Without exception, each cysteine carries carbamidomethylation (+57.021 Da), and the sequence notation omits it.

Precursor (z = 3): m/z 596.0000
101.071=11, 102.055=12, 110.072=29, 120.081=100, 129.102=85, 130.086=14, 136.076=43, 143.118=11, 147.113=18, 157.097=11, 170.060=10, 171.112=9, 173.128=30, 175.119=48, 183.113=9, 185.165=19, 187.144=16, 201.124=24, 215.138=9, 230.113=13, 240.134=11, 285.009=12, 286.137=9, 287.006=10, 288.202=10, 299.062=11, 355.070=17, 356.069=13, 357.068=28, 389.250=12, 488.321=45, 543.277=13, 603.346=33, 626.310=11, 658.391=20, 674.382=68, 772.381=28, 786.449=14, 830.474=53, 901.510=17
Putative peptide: TQKEIGDIAGVADVTIR (prob. 90%)
Formula: C76H132N22O27; Calculated mass: 1784.9632 Da; Share of listed intensity explained: 38%
Peak assignments:
175.119 → y1 +R
288.202 → y2 +I
389.250 → y3 +T
488.321 → y4 +V
603.346 → y5 +D
674.382 → y6 +A
830.474 → y8 +GV
901.510 → y9 +A
230.113 → b2 +TQ
772.381 → b7
286.137 → internal-IGD
101.071 → imm(Q)
102.055 → imm(E)

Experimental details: organism=Homo sapiens. Conditions of this sample: material: peripheral blood mononuclear cells; treatment: inflammatory stimulation plus dexamethasone; extract: cytoplasmic proteins. Peptides were produced with trypsin as the protease. Ion dissociation was performed by HCD.